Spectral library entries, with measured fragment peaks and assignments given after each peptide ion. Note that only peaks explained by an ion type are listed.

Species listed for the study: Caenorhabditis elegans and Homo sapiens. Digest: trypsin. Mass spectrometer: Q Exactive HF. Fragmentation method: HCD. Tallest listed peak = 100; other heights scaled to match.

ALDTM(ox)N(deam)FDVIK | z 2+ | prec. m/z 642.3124
157.133 [100] (a2+)
129.102 [70] (y1-H2O+)
147.112 [63] (y1+)
120.081 [44] (imm. F)
185.128 [35] (b2+)
130.086 [34] (y1-NH3+)
300.156 [15] (b3+)
736.383 [13] (y6+)
260.197 [13] (y2+)
1035.501 [13] (y9-CH4SO+)
359.265 [10] (y3+)
383.192 [9] (b4-H2O+)
984.468 [7] (y8+)
1099.506 [6] (y9+)
621.356 [6] (y5+)
474.296 [6] (y4+)
378.130 [5] (internal N(deam)FD)
Conf.: firm

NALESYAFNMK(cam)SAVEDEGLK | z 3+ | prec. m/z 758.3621
158.092 [100] (a2+)
186.087 [78] (b2+)
299.171 [63] (b3+)
947.462 [50] (y9+)
243.133 [42] (internal LE)
446.259 [31] (y4+)
317.217 [30] (y3+)
215.138 [29] (internal LE-CO)
1132.579 [25] (y10+)
690.326 [22] (y6+)
223.108 [20] (internal SY-CO)
322.139 [19] (internal SYA)
860.431 [19] (y8+)
282.143 [18] (b3-NH3+)
561.287 [18] (y5+)
1263.631 [18] (y11+)
789.395 [18] (y7+)
362.134 [17] (internal ESY-H2O)
1377.664 [16] (y12+)
251.102 [14] (internal SY)
157.133 [13] (internal AL-CO)
281.160 [13] (b3-H2O+)
1524.736 [13] (y13+)
451.183 [13] (internal ESYA)
260.196 [10] (y2+)
262.118 [9] (internal FN)
185.128 [9] (internal AL)
189.087 [9] (internal ES-CO)
271.177 [9] (a3+)
199.071 [8] (internal ES-H2O)
169.060 [8] (b2-NH3+)
979.448 [8] (y17-NH3++)
411.185 [8] (b4-NH3+)
333.156 [8] (internal AFN)
428.251 [7] (y4-H2O+)
689.328 [7] (y12++)
380.146 [6] (internal ESY)
312.155 [6] (internal LES-H2O)
330.164 [6] (internal LES)
217.080 [6] (internal ES)
762.873 [5] (y13++)
Conf.: good

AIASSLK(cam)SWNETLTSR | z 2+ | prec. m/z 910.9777
1093.527 [100] (y9+)
185.128 [43] (b2+)
157.133 [37] (a2+)
1278.633 [34] (y10+)
1006.489 [27] (y8+)
231.097 [24] (internal ET)
175.119 [23] (y1+)
820.412 [22] (y7+)
256.165 [21] (b3+)
203.102 [17] (internal ET-CO)
577.330 [16] (y5+)
412.217 [15] (b5-H2O+)
363.196 [13] (y3+)
1565.784 [12] (y13+)
1391.734 [11] (y11+)
818.917 [11] (y14++)
343.203 [10] (b4+)
783.402 [9] (y13++)
706.372 [9] (y6+)
325.187 [7] (b4-H2O+)
696.366 [6] (y11++)
213.086 [6] (internal ET-H2O)
262.151 [6] (y2+)
Conf.: good

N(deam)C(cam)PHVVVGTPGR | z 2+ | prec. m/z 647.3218
685.398 [100] (y7+)
784.467 [73] (y8+)
175.118 [62] (y1+)
110.071 [48] (imm. H)
586.329 [47] (y6+)
487.261 [32] (y5+)
248.068 [24] (a2+)
510.176 [23] (b4+)
1018.575 [20] (y10+)
581.245 [20] (a5+)
312.166 [19] (y3-NH3+)
921.523 [19] (y9+)
276.064 [15] (b2+)
334.187 [15] (internal PHV)
609.245 [13] (b5+)
329.191 [13] (y3+)
232.140 [13] (y2+)
493.151 [12] (b4-NH3+)
158.092 [10] (y1-NH3+)
433.258 [9] (internal PHVV)
708.305 [9] (b6+)
509.792 [8] (y10++)
Conf.: firm